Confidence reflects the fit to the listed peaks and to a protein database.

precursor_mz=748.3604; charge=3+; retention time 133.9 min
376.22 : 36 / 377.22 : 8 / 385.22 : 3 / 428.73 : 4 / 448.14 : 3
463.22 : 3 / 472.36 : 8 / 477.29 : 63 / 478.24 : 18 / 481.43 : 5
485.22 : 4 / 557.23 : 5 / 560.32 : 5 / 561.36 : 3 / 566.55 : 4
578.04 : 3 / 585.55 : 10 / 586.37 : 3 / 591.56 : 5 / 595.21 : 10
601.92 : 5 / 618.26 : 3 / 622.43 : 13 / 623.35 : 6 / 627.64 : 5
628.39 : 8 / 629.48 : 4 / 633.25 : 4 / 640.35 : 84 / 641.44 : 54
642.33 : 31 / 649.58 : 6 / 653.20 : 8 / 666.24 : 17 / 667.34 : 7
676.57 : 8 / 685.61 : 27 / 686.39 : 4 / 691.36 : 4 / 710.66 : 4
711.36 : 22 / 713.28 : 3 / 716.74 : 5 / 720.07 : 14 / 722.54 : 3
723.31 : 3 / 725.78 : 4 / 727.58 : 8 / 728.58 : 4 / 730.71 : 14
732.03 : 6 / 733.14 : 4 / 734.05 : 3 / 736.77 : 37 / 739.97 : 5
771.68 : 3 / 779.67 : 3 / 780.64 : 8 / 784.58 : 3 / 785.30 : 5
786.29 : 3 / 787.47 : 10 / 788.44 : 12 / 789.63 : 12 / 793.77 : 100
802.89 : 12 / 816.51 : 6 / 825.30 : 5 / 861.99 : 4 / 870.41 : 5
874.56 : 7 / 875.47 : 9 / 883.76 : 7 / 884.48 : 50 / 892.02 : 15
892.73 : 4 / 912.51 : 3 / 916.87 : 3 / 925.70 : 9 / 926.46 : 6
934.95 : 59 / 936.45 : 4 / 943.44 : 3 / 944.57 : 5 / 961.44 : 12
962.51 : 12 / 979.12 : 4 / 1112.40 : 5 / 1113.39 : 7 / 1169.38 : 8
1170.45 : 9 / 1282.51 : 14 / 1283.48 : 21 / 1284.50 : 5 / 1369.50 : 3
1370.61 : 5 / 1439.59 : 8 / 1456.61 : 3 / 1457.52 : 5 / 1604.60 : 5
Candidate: FGENFASC[Carbamidomethyl]QAGISSFYTK[TMT6plex]
Confidence in the match: 0.99
Mods: carbamidomethylation on C8 and a TMT 6/10/11-plex tag on K18; Formula: C98[13C]4H148N23[15N]O31S; Monoisotopic mass: 2242.0568 Da; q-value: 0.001; Protein: Integrin alpha-4 (ITGA4, P13612); Organism: Homo sapiens; Observed mass: 2242.059 Da
Ions assigned: y1 at 376.22, y1 13C at 377.22, b4 at 448.14, y2 at 477.29, y2 13C at 478.24, b11^2+ at 585.55, b5 at 595.21, y9^2+ at 601.92, y3-H2O at 622.43, y3 at 640.35, b6 at 666.24, b6 13C at 667.34, b13^2+ at 685.61, y4 at 787.47, b15-H2O^2+ at 793.77, y5 at 874.56, y6-H2O at 943.44, y6 at 961.44, b10 at 1112.40, b11 at 1169.38, b12 at 1282.51, b13 at 1369.50, b14-NH3 at 1439.59, b14 at 1456.61

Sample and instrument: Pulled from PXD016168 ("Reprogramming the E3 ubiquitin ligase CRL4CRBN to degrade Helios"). Taxonomy: Homo sapiens. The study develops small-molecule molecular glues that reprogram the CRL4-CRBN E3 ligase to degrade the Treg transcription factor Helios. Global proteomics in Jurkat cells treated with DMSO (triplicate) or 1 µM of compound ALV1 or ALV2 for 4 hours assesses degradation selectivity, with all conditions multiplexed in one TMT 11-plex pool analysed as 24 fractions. Sample details: run type: fraction series; strain: Jurkat; material: cells; health: T-cell acute lymphoblastic leukemia cell line; time: 4 hours; tmt channels: vehicle (DMSO) x3, ALV1 1 µM, ALV2 1 µM; fraction: 5. Digestion was done with trypsin. Peptides were fragmented with CID and the spectra were recorded on Orbitrap Fusion Lumos. Fragment m/z values are accurate only to about 0.5.